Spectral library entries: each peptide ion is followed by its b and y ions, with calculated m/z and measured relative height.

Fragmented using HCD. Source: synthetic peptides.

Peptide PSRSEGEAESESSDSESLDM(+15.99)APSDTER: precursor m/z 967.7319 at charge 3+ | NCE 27
175.119 = 6 "y1"
185.092 = 1 "b2"
304.162 = 3 "y2"
341.193 = 1 "b3"
352.664 = 5 "y6++"
405.209 = 11 "y3"
428.225 = 2 "b4"
461.700 = 3 "y8++"
515.725 = 3 "b10++"
519.214 = 4 "y9++"
520.236 = 5 "y4"
575.756 = 2 "y10++"
607.268 = 7 "y5"
619.272 = 4 "y11++"
623.763 = 3 "b12++"
667.279 = 3 "b13++"
683.793 = 2 "y12++"
704.321 = 100 "y6"
724.792 = 7 "b14++"
743.332 = 2 "b7"
768.308 = 6 "b15++"
775.358 = 36 "y7"
832.830 = 7 "b16++"
876.346 = 7 "b17++"
922.393 = 16 "y8"
932.888 = 2 "b18++"
943.412 = 3 "b9"
990.401 = 8 "b19++"
1030.444 = 19 "b10"
1037.420 = 35 "y9"
1063.919 = 6 "b20++"
1099.437 = 5 "b21++"
1150.505 = 11 "y10"
1159.486 = 2 "b11"
1237.536 = 19 "y11"
1246.518 = 10 "b12"
1333.550 = 3 "b13"
1366.579 = 4 "y12"
1448.577 = 6 "b14"
1453.611 = 3 "y13"
1655.670 = 2 "y15"
1664.652 = 4 "b16"

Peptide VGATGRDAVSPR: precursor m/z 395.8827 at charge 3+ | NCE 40
157.097 = 20 "b2"
175.119 = 34 "y1"
272.172 = 26 "y2"
359.204 = 19 "y3"
429.233 = 4 "y8++"
458.272 = 9 "y4"
479.757 = 11 "y9++"
515.275 = 20 "y10++"
529.309 = 28 "y5"
543.786 = 100 "y11++"
644.336 = 26 "y6"
728.369 = 12 "b8"

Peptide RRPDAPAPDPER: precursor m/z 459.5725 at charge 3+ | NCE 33
157.108 = 2 "b2++"
175.119 = 22 "y1"
263.148 = 85 "b4++"
298.667 = 9 "b5++"
307.151 = 5 "y5++"
313.210 = 1 "b2"
347.193 = 6 "b6++"
382.712 = 11 "b7++"
391.196 = 1 "y7++"
401.214 = 89 "y3"
410.262 = 1 "b3"
431.238 = 3 "b8++"
488.752 = 100 "b9++"
516.241 = 2 "y4"
525.289 = 7 "b4"
537.278 = 2 "b10++"
601.799 = 5 "b11++"
610.805 = 1 "y11++"
613.294 = 9 "y5"
684.331 = 3 "y6"
764.416 = 2 "b7"
781.384 = 8 "y7"
852.421 = 13 "y8"
1064.501 = 1 "y10"

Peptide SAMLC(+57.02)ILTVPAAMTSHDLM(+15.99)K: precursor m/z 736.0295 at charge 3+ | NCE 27
147.113 = 4 "y1"
159.076 = 11 "b2"
290.117 = 53 "b3"
403.201 = 16 "b4"
525.241 = 3 "y9++"
563.232 = 10 "b5"
609.286 = 100 "y11++"
658.820 = 24 "y12++"
659.318 = 17 "y5"
676.316 = 11 "b6"
709.344 = 42 "y13++"
746.350 = 5 "y6"
765.886 = 79 "y14++"
822.428 = 43 "y15++"
847.398 = 7 "y7"
902.444 = 71 "y16++"
958.986 = 32 "y17++"
978.438 = 5 "y8"
989.516 = 3 "b9"
1024.506 = 4 "y18++"
1049.475 = 9 "y9"
1217.565 = 100 "y11"
1316.634 = 5 "y12"
1417.681 = 4 "y13"

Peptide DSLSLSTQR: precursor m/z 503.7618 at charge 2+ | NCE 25
175.119 = 3 "y1"
203.066 = 14 "b2"
302.674 = 1 "y5++"
303.178 = 3 "y2"
316.150 = 10 "b3"
346.190 = 1 "y6++"
402.732 = 10 "y7++"
403.182 = 12 "b4"
404.225 = 10 "y3"
446.248 = 1 "y8++"
491.257 = 58 "y4"
516.266 = 1 "b5"
603.298 = 1 "b6"
604.341 = 41 "y5"
691.373 = 100 "y6"
804.457 = 14 "y7"
891.489 = 1 "y8"

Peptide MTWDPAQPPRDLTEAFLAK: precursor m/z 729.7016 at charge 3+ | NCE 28
147.113 = 4 "y1"
218.150 = 4 "y2"
233.095 = 13 "b2"
331.234 = 3 "y3"
419.175 = 1 "b3"
478.302 = 1 "y4"
534.202 = 6 "b4"
549.340 = 1 "y5"
679.377 = 15 "y12++"
743.407 = 3 "y13++"
778.925 = 3 "y14++"
779.430 = 2 "y7"
827.452 = 100 "y15++"
830.350 = 1 "b7"
884.965 = 34 "y16++"
978.005 = 35 "y17++"
1028.529 = 11 "y18++"
1357.747 = 2 "y12"

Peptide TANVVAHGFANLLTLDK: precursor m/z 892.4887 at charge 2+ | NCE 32
147.113 = 78 "y1"
173.092 = 15 "b2"
262.140 = 74 "y2"
287.135 = 85 "b3"
375.224 = 57 "y3"
386.203 = 82 "b4"
476.271 = 52 "y4"
485.272 = 18 "b5"
541.773 = 13 "b11++"
589.356 = 15 "y5"
598.315 = 19 "b12++"
614.838 = 25 "y11++"
650.356 = 15 "y12++"
750.389 = 19 "b8"
806.446 = 18 "y15++"
887.520 = 22 "y8"
1082.538 = 73 "b11"
1091.609 = 100 "y10"
1195.622 = 43 "b12"
1228.668 = 50 "y11"
1299.706 = 82 "y12"
1308.706 = 19 "b13"
1398.774 = 24 "y13"

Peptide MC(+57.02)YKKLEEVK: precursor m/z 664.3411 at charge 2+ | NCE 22
147.113 = 41 "y1"
246.181 = 100 "y2"
292.078 = 53 "b2"
375.224 = 29 "y3"
455.142 = 19 "b3"
518.805 = 27 "y8++"
591.288 = 50 "b9++"
598.821 = 25 "y9++"
617.350 = 16 "y5"
745.445 = 48 "y6"
824.416 = 10 "b6"
873.540 = 25 "y7"
953.458 = 25 "b7"
1036.604 = 57 "y8"
1082.501 = 96 "b8"
1181.569 = 50 "b9"

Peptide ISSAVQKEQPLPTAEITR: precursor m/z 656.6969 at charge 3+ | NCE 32
175.119 = 6 "y1"
201.123 = 13 "b2"
276.167 = 1 "y2"
288.155 = 2 "b3"
359.193 = 2 "b4"
389.251 = 4 "y3"
394.219 = 18 "y7++"
422.232 = 1 "b8++"
486.261 = 5 "b9++"
534.788 = 6 "b10++"
586.320 = 3 "b6"
589.330 = 7 "y5"
690.378 = 7 "y6"
690.380 = 7 "b13++"
691.886 = 2 "y12++"
755.915 = 2 "y13++"
787.431 = 100 "y7"
805.449 = 3 "y14++"
840.968 = 2 "y15++"
843.457 = 2 "b8"
884.484 = 7 "y16++"
900.515 = 3 "y8"
928.000 = 9 "y17++"
971.516 = 11 "b9"
997.568 = 19 "y9"
1125.626 = 2 "y10"
1181.652 = 2 "b11"
1254.669 = 4 "y11"